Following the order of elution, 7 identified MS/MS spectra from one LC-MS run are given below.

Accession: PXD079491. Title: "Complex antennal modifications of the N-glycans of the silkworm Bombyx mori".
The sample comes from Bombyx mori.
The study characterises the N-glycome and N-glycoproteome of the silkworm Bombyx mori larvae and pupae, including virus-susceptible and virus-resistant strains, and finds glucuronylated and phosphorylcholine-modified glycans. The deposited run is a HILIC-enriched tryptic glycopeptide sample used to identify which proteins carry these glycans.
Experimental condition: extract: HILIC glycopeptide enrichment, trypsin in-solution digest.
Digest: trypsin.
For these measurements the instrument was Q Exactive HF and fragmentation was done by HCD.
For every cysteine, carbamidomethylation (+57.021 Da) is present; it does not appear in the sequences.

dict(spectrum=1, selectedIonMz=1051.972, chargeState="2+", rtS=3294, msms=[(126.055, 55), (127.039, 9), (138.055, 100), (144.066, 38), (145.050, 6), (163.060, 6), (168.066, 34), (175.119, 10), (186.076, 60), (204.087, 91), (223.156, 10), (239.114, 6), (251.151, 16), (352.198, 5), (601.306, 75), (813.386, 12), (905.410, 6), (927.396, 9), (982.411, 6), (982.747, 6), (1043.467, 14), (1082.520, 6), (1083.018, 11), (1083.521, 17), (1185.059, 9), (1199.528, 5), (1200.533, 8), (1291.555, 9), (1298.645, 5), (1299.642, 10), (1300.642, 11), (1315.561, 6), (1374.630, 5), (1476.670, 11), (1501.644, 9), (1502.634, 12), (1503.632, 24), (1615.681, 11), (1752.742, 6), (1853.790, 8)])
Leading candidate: HLTHNWDEQEPDPNQSR
Certainty: probable, 90%
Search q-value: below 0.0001 | Measured neutral mass: 2101.929 Da
Matched peaks: y1 +R (175.119); y5 (601.306); y7 +PD (813.386); y10 +EQE (1199.528); b2 +HL (251.151); b3 +T (352.198); b12 (1502.634); a2 (223.156)

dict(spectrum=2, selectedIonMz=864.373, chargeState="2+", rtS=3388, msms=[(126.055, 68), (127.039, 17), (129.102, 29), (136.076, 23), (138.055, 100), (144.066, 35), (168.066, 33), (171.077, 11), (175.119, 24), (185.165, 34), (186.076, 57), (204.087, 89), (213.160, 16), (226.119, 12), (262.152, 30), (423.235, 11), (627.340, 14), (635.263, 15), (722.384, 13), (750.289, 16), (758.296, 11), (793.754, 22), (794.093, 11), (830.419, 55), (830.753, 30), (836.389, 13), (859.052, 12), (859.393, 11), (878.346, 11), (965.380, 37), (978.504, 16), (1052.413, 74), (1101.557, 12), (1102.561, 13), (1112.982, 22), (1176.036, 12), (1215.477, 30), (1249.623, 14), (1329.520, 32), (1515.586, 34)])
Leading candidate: VLGENYSSQDEEDSR
Certainty: confident, 99%
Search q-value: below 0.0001 | Measured neutral mass: 1726.731 Da
Matched peaks: y1 +R (175.119); y2 +S (262.152); y5 +EED (635.263); y6 +D (750.289); y7 +Q (878.346); y8 +S (965.380); y9 +S (1052.413); y10 +Y (1215.477); y11 +N (1329.520); y13 +GE (1515.586); y13²⁺ (758.296); b2 +VL (213.160); a2 (185.165); Imm-Y (136.076)

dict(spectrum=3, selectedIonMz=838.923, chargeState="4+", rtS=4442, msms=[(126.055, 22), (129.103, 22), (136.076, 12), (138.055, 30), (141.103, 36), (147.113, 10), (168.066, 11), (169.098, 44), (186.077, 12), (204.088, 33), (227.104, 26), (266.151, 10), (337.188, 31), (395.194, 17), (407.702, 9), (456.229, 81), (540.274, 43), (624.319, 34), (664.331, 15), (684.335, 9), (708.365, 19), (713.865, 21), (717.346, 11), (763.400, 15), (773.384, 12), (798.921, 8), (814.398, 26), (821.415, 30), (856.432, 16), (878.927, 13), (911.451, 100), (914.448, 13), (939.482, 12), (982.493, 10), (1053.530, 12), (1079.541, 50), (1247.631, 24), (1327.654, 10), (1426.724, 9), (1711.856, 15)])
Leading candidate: AASTAAASAAPAKEEVVADPEPAPAPAPPPQESEK
Certainty: probable, 90%
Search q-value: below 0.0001 | Measured neutral mass: 3351.663 Da
Matched peaks: y1 +K (147.113); y6 (717.346); y7 +P (814.398); y7²⁺ (407.702); y8 +P (911.451); y8²⁺ (456.229); y9 +A (982.493); y10 +P (1079.541); y10²⁺ (540.274); y12 +PA (1247.631); y12²⁺ (624.319); y14²⁺ +PA (708.365); y16²⁺ +PE (821.415); y17²⁺ +D (878.927); y18²⁺ +A (914.448); b10 (773.384); b15 (1327.654); b15²⁺ (664.331); b16 +V (1426.724); b16²⁺ (713.865); b17²⁺ +V (763.400); b18²⁺ +A (798.921); b19 +D (1711.856); b19²⁺ (856.432); b23²⁺ (1053.530); y1-H2O (129.103); b9-H2O (684.335); int(AP-CO) (141.103); int(AP) (169.098); int(PE) (227.104); int(PAP) (266.151); int(PAPA) (337.188); int(PEPA) (395.194)

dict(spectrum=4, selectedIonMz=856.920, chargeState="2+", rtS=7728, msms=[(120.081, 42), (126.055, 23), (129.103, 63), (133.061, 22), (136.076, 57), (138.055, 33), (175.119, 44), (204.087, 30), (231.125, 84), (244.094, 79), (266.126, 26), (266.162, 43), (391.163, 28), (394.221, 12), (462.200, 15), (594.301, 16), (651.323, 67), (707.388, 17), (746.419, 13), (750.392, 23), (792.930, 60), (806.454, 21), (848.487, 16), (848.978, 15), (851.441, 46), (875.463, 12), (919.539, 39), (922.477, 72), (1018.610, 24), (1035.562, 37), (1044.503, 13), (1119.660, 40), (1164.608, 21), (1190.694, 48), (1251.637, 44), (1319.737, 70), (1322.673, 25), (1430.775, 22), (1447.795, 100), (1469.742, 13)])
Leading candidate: DQFASEIATVGQQYR
Certainty: confident, 99%
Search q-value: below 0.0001 | Measured neutral mass: 1711.825 Da
Matched peaks: y1 +R (175.119); y4 +QQY (594.301); y5 +G (651.323); y6 +V (750.392); y7 +T (851.441); y8 +A (922.477); y9 +I (1035.562); y10 +E (1164.608); y11 +S (1251.637); y12 +A (1322.673); y13 +F (1469.742); b2 +DQ (244.094); b3 +F (391.163); b4 +A (462.200); b10-H2O (1044.503); Imm-F (120.081); Imm-Y (136.076)

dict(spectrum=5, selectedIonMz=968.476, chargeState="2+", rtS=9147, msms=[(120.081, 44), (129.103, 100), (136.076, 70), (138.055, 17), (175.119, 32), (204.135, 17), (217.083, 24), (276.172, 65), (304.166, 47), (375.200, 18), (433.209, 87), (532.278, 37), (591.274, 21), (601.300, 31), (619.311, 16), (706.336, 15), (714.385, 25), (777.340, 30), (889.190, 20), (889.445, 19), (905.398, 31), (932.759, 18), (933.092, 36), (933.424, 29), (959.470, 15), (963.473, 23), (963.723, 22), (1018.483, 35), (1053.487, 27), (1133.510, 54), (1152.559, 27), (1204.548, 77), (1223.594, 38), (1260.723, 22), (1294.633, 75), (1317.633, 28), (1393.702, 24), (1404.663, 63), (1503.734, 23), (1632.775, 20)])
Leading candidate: TTGPDAVAAVQEEYESLR
Certainty: probable, 90%
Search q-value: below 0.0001 | Measured neutral mass: 1934.937 Da
Matched peaks: y1 +R (175.119); y8 (1053.487); y9 +V (1152.559); y10 +A (1223.594); y11 +A (1294.633); y12 +V (1393.702); parent-H2O²⁺ (959.470); Imm-Y (136.076)

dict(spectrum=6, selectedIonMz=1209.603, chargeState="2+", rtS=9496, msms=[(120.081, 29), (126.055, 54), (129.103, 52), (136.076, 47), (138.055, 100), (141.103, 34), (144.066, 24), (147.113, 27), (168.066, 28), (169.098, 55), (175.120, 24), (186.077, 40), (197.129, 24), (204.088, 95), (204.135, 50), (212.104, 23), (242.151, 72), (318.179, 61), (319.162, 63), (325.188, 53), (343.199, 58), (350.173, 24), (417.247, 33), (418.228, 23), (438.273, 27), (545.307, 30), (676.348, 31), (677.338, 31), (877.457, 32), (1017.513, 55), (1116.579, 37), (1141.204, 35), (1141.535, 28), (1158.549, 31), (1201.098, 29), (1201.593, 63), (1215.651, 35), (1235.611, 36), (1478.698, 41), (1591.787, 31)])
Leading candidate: IQTIENELDQTQESLMQVNGK
Certainty: probable, 90%
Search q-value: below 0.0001 | Measured neutral mass: 2417.191 Da
Matched peaks: y1 +K (147.113); y2 +G (204.135); y3 +N (318.179); y4 +V (417.247); y5 +Q (545.307); y6 +M (676.348); b2 +IQ (242.151); b3 +T (343.199); y1-H2O (129.103); b3-H2O (325.188); b4-H2O (438.273); parent-NH3²⁺ (1201.098); parent-NH3²⁺ M+1 (1201.593)

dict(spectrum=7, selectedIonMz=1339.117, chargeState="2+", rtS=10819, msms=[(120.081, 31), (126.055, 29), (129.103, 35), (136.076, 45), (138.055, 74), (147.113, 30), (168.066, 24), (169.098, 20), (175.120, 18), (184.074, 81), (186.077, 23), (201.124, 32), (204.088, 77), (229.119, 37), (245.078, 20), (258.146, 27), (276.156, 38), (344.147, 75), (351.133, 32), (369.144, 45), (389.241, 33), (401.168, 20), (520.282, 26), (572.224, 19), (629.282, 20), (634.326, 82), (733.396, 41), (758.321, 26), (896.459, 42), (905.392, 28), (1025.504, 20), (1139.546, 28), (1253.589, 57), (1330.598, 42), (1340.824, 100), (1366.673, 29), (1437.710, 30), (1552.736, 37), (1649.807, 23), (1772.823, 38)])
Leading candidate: VEDLGDEFGYDALNNEYVNMIEK
Certainty: confident, 99%
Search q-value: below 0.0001 | Measured neutral mass: 2676.219 Da
Matched peaks: y1 +K (147.113); y2 +E (276.156); y3 +I (389.241); y4 +M (520.282); y5 +N (634.326); y6 +V (733.396); y7 +Y (896.459); y8 +E (1025.504); y9 +N (1139.546); y10 +N (1253.589); y11 +L (1366.673); y12 +A (1437.710); y13 +D (1552.736); y15 +GY (1772.823); b2 +VE (229.119); b3 +D (344.147); b6 +LGD (629.282); b7 +E (758.321); b8 +F (905.392); y1-H2O (129.103); y2-H2O (258.146); a2 (201.124); parent-NH3²⁺ (1330.598); int(ED) (245.078); int(DLGD) (401.168); Imm-F (120.081); Imm-Y (136.076)